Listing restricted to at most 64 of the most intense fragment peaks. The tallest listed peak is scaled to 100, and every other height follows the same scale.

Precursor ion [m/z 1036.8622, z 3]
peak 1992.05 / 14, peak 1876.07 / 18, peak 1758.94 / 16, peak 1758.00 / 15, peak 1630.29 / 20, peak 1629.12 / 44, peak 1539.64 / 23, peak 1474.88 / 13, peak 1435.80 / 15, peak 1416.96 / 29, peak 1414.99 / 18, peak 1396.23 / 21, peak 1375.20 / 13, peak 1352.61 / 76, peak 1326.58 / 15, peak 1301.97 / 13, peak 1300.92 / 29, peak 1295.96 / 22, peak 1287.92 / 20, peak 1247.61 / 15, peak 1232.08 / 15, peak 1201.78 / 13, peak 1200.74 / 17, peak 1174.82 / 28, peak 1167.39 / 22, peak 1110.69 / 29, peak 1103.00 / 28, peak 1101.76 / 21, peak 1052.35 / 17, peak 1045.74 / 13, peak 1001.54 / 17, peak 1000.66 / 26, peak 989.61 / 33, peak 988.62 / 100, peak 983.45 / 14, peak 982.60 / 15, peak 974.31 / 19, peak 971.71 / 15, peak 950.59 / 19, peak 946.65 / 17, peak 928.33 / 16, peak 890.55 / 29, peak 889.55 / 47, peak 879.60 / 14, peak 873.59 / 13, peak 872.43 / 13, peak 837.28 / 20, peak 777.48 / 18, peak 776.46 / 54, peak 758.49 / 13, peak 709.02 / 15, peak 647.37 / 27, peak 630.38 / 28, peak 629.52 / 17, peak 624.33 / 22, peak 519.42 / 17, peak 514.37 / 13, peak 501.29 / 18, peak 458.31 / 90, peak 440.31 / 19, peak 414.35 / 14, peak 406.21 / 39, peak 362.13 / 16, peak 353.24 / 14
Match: VGETAPPNAYTVTDLVEYSIVIEQLSDGK (almost certain)
Modifications: none
Chemical formula: C138H218N32O49
Calculated mass: 3107.5550 Da
Error: +3.1 ppm
Share of listed intensity explained: 63%
Backbone bonds with an ion: 12 of 28
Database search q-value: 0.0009
Neutral mass: 3107.565 Da
Labelled peaks: 406.21 [y4], 519.42 [y5], 647.37 [y6], 776.46 [y7], 889.55 [y8], 988.62 [y9], 1326.58 [y24^2+], 458.31 [b5], 1000.66 [b10], 1200.74 [b12], 709.02 [b14^2+], 1629.12 [b16], 1758.00 [b17], 879.60 [b17^2+], 1110.69 [b21^2+], 1167.39 [b22^2+], 1232.08 [b23^2+], 1295.96 [b24^2+], 1352.61 [b25^2+], 630.38 [y6-NH3], 758.49 [y7-H2O], 872.43 [y8-NH3], 440.31 [b5-H2O], 982.60 [b10-H2O], 1052.35 [b20-H2O^2+], 624.33 [a7], 777.48 [y7 iso1], 890.55 [y8 iso1], 989.61 [y9 iso1], 1001.54 [b10 iso1], 1201.78 [b12 iso1], 1630.29 [b16 iso1], 1758.94 [b17 iso1]

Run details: Sample from Ovis aries. Recorded for this sample: strain: Ile-de-France; material: granulosa cells from preovulatory follicles; fraction: gel band 3. Digestion was done with trypsin. Instrument = LTQ Orbitrap Velos. Fragments were measured at unit resolution, so match them within 0.5 m/z.